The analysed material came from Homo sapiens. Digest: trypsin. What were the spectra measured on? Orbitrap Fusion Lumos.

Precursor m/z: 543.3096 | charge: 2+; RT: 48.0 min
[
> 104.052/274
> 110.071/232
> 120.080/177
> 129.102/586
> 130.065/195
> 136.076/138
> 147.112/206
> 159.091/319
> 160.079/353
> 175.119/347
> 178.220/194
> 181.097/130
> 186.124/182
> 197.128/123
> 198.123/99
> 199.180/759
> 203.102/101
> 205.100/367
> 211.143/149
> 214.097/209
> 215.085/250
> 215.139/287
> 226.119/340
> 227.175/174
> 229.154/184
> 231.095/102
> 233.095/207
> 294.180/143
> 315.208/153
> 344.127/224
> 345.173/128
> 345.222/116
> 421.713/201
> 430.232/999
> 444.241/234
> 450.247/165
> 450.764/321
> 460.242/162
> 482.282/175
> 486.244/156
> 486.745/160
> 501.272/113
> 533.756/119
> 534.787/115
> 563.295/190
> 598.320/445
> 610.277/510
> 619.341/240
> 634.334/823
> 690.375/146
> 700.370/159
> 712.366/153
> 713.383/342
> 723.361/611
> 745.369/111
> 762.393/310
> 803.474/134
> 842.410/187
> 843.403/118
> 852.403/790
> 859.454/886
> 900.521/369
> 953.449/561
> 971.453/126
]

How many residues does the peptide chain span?
The peptide is 10 residues long.

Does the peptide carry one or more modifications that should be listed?
No, there is none to report.

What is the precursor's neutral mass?
Evaluating 2 × (m/z − 1.00728) gives 1084.605 Da.

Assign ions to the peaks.
y1 175.12, y5 563.30, y6 634.33, y7 762.39, y8 859.45, y8++ 430.23, b2 227.18, y7-NH3 745.37, y8-NH3 842.41, y8-NH3++ 421.71, a2 199.18, M immonium 104.05

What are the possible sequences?
LIPQAGTVMR (0.99)
Likely co-fragmented peptide: MTELC[Carbamidomethyl]FQR, charge 2, m/z 542.75; its peaks: b2 233.10, y3 450.25, y4 610.28, y5 723.36, y6 852.40, y7 953.45